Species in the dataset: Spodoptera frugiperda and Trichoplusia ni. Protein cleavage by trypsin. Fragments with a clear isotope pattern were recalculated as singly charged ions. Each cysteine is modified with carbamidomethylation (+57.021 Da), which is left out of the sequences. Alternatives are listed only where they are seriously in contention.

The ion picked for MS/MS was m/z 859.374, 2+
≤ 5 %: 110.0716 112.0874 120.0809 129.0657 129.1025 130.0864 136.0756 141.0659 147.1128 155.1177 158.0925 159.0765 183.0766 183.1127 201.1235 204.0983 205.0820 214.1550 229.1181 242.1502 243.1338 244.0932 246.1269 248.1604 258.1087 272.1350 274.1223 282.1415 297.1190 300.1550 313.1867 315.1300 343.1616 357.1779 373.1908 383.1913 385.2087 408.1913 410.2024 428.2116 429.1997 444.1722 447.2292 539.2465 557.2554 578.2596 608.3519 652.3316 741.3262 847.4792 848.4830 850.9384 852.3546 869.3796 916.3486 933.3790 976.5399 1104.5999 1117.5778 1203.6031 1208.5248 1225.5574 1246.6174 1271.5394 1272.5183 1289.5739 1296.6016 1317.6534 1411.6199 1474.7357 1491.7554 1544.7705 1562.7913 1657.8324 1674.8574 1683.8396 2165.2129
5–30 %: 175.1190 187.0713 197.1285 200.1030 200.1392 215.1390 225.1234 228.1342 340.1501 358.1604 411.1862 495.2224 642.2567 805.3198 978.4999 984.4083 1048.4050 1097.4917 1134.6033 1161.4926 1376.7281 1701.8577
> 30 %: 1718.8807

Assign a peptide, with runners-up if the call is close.
ELDAQLDQYM(+15.99)SCTK
Confidence: near certain, 99%

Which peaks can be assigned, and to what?
b3-H2O	340.1501
a2	215.1390
y4	495.2224
b2-H2O	225.1234
y8-CH4SO	984.4083
y8	1048.4050
y9-CH4SO	1097.4917
b4-H2O	411.1862
y9	1161.4926
y5	642.2567
b3	358.1604
y6	805.3198
int DAQ	315.1300
y7-CH4SO	869.3796
y1	147.1128
y5-CH4SO	578.2596
y1-H2O	129.1025
b2	243.1338
y3	408.1913
y6-CH4SO	741.3262
y2	248.1604
int LDAQ	428.2116
y7-NH3	916.3486
y1-NH3	130.0864
y7	933.3790
int LDA	300.1550
b4	429.1997
y10-NH3	1272.5183
y10-CH4SO	1225.5574
b5-H2O	539.2465
int QLD	357.1779
y12-CH4SO	1411.6199
imm(Y)	136.0756
b5	557.2554
int AQL	313.1867
y10-H2O	1271.5394
b6-H2O	652.3316